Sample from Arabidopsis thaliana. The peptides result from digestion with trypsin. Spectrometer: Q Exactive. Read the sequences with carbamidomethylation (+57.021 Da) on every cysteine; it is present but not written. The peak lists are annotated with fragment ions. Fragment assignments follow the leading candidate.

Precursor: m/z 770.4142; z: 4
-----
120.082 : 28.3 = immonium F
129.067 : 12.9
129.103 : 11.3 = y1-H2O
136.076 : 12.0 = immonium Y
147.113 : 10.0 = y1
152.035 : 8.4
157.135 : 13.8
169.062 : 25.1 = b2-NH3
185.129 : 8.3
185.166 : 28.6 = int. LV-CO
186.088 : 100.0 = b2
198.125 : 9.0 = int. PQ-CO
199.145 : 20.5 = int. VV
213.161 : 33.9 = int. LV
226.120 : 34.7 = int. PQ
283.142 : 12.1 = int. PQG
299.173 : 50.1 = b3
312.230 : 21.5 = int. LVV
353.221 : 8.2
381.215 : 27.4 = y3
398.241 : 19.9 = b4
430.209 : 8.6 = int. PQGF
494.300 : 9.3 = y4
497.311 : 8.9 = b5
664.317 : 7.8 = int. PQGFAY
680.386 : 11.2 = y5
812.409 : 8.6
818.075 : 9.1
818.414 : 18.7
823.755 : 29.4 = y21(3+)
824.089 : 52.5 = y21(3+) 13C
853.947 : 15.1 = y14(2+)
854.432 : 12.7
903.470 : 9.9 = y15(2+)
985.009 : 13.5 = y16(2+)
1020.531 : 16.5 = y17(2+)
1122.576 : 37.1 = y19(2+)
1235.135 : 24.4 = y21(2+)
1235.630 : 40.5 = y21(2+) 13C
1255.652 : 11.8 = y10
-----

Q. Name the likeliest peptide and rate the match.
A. GQLVVIPQGFAYVVQSHGNKFEWISFK (0.99)

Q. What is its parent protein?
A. 12S seed storage protein CRC (CRC, Q96318), residues 432 to 458 (shared; other genes: 2).

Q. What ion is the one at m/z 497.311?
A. Assignment for m/z 497.311: b5, i.e. the first 5 residues (GQLVV), charge 1+.